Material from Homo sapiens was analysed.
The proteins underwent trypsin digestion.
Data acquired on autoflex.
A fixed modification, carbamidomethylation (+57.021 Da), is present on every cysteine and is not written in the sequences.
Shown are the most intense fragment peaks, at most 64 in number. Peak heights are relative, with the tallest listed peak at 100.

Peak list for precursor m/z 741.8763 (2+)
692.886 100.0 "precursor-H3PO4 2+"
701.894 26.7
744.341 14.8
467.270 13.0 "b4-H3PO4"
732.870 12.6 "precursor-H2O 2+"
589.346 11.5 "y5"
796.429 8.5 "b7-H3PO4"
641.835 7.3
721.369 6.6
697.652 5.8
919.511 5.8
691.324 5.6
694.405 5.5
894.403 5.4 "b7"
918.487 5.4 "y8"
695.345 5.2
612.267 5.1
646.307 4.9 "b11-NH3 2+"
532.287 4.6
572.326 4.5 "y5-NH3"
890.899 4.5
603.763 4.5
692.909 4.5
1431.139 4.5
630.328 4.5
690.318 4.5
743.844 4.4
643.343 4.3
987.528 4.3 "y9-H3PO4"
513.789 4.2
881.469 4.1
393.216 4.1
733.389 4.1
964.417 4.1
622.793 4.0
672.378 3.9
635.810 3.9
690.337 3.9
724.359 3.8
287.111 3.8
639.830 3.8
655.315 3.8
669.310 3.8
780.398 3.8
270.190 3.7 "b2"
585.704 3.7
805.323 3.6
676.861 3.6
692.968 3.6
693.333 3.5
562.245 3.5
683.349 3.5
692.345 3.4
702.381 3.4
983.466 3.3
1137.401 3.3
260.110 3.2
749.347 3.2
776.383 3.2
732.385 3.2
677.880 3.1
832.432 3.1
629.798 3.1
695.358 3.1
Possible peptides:
1. LRQS[+79.9663]SLEPVAFR	75%
2. LRQSS[+79.9663]LEPVAFR	15%
Too few site-determining ions to place the modification firmly.
From protein: Coronin-7 (CORO7, P57737)
Residues: 803-814